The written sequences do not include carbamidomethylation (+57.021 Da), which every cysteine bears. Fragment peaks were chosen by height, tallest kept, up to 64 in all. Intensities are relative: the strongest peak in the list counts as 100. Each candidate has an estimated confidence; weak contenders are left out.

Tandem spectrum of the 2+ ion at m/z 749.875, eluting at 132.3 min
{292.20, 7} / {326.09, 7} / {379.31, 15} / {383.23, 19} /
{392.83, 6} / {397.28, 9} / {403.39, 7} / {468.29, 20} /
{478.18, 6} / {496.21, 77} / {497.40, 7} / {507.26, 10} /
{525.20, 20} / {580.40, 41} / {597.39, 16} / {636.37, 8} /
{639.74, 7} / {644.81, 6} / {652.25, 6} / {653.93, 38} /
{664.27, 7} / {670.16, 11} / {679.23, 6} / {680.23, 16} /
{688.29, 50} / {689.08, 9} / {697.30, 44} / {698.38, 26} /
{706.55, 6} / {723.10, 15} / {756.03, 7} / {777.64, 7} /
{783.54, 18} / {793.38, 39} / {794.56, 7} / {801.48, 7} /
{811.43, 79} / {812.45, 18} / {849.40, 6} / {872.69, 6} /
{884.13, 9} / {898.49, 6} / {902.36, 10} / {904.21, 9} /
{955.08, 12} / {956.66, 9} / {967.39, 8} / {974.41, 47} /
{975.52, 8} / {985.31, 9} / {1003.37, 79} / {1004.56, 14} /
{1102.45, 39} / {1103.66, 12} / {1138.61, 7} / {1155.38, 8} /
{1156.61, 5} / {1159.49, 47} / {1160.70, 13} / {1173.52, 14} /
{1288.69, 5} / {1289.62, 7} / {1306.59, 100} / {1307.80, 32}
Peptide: DPIGITTLYQGFSS
Posterior probability: 99%
Other possibilities: none close
Elemental formula: C68H103N15O23
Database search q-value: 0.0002
Taxon: Schizosaccharomyces pombe
Residues the ladder does not order: D1-I3
Ion assignments:
1306.59: b12
811.43: b8
1003.37: y9
496.21: b5
688.29: y6
974.41: b9
1159.49: b11
793.38: b8-H2O
1102.45: b10
525.20: y5
468.29: a5
383.23: b4
812.45: b8 isotope
597.39: b6
680.23: b7-H2O
1173.52: y11
1004.56: y9 isotope
670.16: y6-H2O
507.26: y5-H2O
902.36: y8
985.31: y9-H2O
397.28: y4
1155.38: y11-H2O
975.52: b9 isotope
497.40: b5 isotope
794.56: b8-H2O isotope
801.48: y7
1289.62: b12-NH3
326.09: b3
478.18: b5-H2O
1288.69: b12-H2O

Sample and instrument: Organism of origin: Schizosaccharomyces pombe OY26. Conditions of this sample: strain: oy26; material: whole cell lysate; extract: in-gel digest with AspN. The digestion used Asp-N. Fragmentation was carried out by CID, with LTQ Orbitrap Elite as the instrument. MS2 resolution: low (0.5 m/z tolerance).